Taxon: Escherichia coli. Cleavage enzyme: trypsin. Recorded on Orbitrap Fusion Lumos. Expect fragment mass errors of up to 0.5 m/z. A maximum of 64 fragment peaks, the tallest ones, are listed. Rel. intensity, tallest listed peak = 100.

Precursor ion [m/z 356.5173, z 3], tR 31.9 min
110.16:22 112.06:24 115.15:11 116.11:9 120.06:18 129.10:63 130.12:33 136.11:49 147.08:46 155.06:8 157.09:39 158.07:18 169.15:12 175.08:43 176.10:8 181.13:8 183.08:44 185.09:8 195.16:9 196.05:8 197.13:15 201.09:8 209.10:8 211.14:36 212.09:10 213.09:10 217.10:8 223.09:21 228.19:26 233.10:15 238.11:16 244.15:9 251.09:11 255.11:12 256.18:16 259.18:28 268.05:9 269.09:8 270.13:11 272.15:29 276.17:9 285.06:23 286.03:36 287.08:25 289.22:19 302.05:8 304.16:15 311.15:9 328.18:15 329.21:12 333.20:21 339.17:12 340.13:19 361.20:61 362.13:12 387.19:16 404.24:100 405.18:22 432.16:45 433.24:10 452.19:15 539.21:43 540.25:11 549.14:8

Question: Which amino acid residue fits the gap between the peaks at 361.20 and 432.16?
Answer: The gap comes to 70.96. The residue that fits is alanine (A), residue mass 71.04.

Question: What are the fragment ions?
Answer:
imm. F: 120.06
a1: 129.10
imm. Y: 136.11
y1-H2O: 157.09
y1: 175.08
y4^2: 270.13
y2-NH3: 272.15
a2: 276.17
y2: 289.22
b2: 304.16
a3: 333.20
b3: 361.20
b3 13C: 362.13
b4: 432.16
b4 13C: 433.24
y3: 452.19
y4: 539.21
y4 13C: 540.25

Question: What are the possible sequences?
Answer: RFGAPSYNR, 0.99

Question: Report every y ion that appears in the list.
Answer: y1, y2, y3 and y4.

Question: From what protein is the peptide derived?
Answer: Phosphoglucomutase (pgm, P36938), residues 439 to 447.

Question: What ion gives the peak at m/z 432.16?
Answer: Ion: b4. m/z: 432.16. Corresponds to the first 4 residues (RFGA), charge 1+.

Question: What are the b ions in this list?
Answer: b2, b3 and b4.